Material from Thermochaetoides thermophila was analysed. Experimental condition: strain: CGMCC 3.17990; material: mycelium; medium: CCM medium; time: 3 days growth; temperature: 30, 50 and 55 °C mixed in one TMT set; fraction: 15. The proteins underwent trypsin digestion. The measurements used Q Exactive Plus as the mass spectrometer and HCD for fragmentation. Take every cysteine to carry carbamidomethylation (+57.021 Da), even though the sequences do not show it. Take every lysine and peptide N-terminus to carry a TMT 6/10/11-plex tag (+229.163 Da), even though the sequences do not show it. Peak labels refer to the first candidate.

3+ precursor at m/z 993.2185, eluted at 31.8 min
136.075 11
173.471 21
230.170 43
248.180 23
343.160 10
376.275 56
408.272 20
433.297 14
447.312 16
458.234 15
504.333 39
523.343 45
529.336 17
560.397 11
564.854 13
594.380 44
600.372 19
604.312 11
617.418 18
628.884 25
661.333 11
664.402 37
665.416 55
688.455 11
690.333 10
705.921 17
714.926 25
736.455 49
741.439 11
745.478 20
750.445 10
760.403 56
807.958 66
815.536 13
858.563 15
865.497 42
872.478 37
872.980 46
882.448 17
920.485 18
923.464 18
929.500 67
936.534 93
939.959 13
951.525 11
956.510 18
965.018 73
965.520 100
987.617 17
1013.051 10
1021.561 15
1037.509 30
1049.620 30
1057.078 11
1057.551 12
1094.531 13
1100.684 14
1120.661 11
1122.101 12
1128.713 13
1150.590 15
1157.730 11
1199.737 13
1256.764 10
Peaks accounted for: {"376.275": "y1 +K", "523.343": "y2 +F", "594.380": "y3 +A", "665.416": "y4 +A", "736.455": "y5 +A", "865.497": "y6 +E", "936.534": "y7 +A", "1049.620": "y8 +I", "1120.661": "y9 +A", "815.536": "b3 +IKD", "408.272": "b3^2+", "529.336": "b5^2+ +LE", "564.854": "b6^2+ +A", "1199.737": "b7 +A", "600.372": "b7^2+", "1256.764": "b8 +G", "628.884": "b8^2+", "664.402": "b9^2+ +A", "714.926": "b10^2+ +T", "750.445": "b11^2+ +A", "807.958": "b12^2+ +D", "872.478": "b13^2+ +E", "929.500": "b14^2+ +N", "965.018": "b15^2+ +A", "1021.561": "b16^2+ +I", "1057.078": "b17^2+ +A", "705.921": "b10-18^2+", "741.439": "b11-18^2+", "956.510": "b15-17^2+", "1013.051": "b16-17^2+", "343.160": "internal-AEAA", "230.170": "cleaved tag", "872.980": "b13^2+ M+1", "965.520": "b15^2+ M+1"}
Candidates:
- IKDLEAAGATADENAIAEAAAFK, firm
Mods: only the fixed ones
Formula: C123[13C]12H220N29[15N]3O42
Monoisotopic mass: 2976.6377 Da
Matched intensity: 69%
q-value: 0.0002
Protein's organism: Chaetomium thermophilum
Observed mass: 2976.634 Da
Order not fixed by the main ion series: I1-D3, L4-E5